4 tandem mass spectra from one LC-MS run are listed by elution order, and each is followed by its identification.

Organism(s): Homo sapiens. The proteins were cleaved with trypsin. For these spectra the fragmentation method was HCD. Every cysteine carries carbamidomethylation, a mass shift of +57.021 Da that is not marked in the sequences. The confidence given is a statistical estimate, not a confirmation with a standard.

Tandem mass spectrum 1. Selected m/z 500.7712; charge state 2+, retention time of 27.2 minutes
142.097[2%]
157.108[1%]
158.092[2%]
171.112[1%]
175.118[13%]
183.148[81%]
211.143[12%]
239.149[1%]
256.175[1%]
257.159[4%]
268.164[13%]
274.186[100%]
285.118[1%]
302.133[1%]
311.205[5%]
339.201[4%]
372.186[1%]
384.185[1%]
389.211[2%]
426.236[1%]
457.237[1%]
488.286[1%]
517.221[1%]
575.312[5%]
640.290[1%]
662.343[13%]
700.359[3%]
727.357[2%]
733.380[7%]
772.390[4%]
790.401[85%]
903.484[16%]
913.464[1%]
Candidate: PIGASSVDVR
Estimated probability: 0.99
Modified residues: none
Calculated monoisotopic mass: 999.5349 Da
Organism: Homo sapiens
Fragment ions:
175.118 → y1
274.186 → y2
389.211 → y3
575.312 → y5
662.343 → y6
733.380 → y7
790.401 → y8
903.484 → y9
211.143 → b2
268.164 → b3
339.201 → b4
426.236 → b5
727.357 → b8
157.108 → y1-H2O
158.092 → y1-NH3
256.175 → y2-H2O
257.159 → y2-NH3
372.186 → y3-NH3
772.390 → y8-H2O
183.148 → a2
311.205 → a4
171.112 → IG internal
302.133 → SVD internal

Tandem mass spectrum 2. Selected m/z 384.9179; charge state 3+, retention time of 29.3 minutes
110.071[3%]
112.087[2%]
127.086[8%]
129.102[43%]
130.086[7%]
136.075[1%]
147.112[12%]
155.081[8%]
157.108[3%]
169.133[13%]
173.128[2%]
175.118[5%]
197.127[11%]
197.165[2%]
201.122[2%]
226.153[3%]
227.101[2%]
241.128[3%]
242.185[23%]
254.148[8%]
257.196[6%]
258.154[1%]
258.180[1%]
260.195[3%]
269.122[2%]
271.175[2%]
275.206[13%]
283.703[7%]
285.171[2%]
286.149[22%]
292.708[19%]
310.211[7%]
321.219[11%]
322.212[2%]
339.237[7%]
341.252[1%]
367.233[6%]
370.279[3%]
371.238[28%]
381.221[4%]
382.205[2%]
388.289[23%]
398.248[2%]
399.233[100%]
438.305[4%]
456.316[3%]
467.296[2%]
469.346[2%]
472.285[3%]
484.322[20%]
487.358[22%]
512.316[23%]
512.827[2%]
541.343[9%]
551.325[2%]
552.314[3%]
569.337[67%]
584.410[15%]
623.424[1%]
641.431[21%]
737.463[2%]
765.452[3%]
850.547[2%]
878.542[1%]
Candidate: RELLGPVLKK
Estimated probability: 0.99
Modified residues: none
Calculated monoisotopic mass: 1151.7390 Da
Organism: Homo sapiens
Fragment ions:
147.112 → y1
275.206 → y2
388.289 → y3
487.358 → y4
584.410 → y5
292.708 → y5 2+
641.431 → y6
321.219 → y6 2+
286.149 → b2
399.233 → b3
512.316 → b4
569.337 → b5
285.171 → b5 2+
765.452 → b7
878.542 → b8
129.102 → y1-H2O
130.086 → y1-NH3
257.196 → y2-H2O
258.180 → y2-NH3
370.279 → y3-H2O
469.346 → y4-H2O
269.122 → b2-NH3
381.221 → b3-H2O
382.205 → b3-NH3
551.325 → b5-H2O
552.314 → b5-NH3
258.154 → a2
371.238 → a3
484.322 → a4
541.343 → a5
737.463 → a7
850.547 → a8
127.086 → GP-CO internal
155.081 → GP internal
169.133 → PV-CO internal
197.127 → PV internal
242.185 → LK internal
254.148 → GPV internal
310.211 → PVL internal
341.252 → VLK internal
367.233 → LGPV internal
438.305 → PVLK internal
112.087 → immonium R-NH3

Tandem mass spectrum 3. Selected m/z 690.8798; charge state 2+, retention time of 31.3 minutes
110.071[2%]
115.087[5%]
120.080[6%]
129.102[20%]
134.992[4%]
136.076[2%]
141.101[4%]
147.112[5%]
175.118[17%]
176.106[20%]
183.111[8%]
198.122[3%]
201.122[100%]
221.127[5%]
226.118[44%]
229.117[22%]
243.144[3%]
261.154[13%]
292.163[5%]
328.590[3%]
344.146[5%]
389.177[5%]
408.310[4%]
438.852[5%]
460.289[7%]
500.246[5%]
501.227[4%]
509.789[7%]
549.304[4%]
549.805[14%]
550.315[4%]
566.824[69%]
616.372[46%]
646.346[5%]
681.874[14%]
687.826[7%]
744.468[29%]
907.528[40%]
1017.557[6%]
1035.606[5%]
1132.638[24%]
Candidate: FTPQYKGVVSVR
Estimated probability: 0.99
Modified residues: none
Calculated monoisotopic mass: 1379.7561 Da
Organism: Homo sapiens
Fragment ions:
175.118 → y1
460.289 → y4
616.372 → y6
744.468 → y7
907.528 → y8
1132.638 → y10
566.824 → y10 2+
509.789 → y9-NH3 2+
221.127 → a2
681.874 → parent-H2O 2+
198.122 → PQ-CO internal
226.118 → PQ internal
292.163 → YK internal
389.177 → PQY internal
120.080 → immonium F
136.076 → immonium Y

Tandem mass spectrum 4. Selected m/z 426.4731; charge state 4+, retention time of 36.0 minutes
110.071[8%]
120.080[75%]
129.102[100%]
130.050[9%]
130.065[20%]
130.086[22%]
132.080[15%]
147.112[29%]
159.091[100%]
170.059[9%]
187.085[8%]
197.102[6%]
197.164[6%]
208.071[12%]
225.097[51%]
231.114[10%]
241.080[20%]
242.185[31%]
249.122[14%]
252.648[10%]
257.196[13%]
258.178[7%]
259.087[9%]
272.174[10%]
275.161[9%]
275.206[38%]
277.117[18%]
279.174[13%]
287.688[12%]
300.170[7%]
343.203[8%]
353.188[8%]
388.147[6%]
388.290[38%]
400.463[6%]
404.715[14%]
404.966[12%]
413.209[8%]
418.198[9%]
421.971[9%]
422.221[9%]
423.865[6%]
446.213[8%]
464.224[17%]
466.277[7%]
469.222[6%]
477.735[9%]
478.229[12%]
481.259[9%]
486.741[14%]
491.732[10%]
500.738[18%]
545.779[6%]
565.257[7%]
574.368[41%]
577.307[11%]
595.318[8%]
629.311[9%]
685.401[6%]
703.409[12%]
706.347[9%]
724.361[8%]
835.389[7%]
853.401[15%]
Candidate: SHKLEEEFEWLKK
Estimated probability: 0.99
Modified residues: none
Calculated monoisotopic mass: 1701.8726 Da
Organism: Homo sapiens
Fragment ions:
147.112 → y1
275.206 → y2
388.290 → y3
574.368 → y4
287.688 → y4 2+
703.409 → y5
413.209 → y9 3+
404.715 → y12 4+
225.097 → b2
353.188 → b3
466.277 → b4
595.318 → b5
724.361 → b6
853.401 → b7
500.738 → b8 2+
565.257 → b9 2+
129.102 → y1-H2O
130.086 → y1-NH3
257.196 → y2-H2O
258.178 → y2-NH3
279.174 → y4-NH3 2+
685.401 → y5-H2O
343.203 → y5-H2O 2+
481.259 → y7-H2O 2+
545.779 → y8-H2O 2+
577.307 → b5-H2O
706.347 → b6-H2O
835.389 → b7-H2O
418.198 → b7-H2O 2+
491.732 → b8-H2O 2+
197.102 → a2
421.971 → parent-H2O 4+
422.221 → parent-NH3 4+
242.185 → KL internal
249.122 → EF-CO internal
272.174 → WL-CO internal
277.117 → EF internal
300.170 → WL internal
110.071 → immonium H
120.080 → immonium F
159.091 → immonium W
404.966 → y12 4+ iso1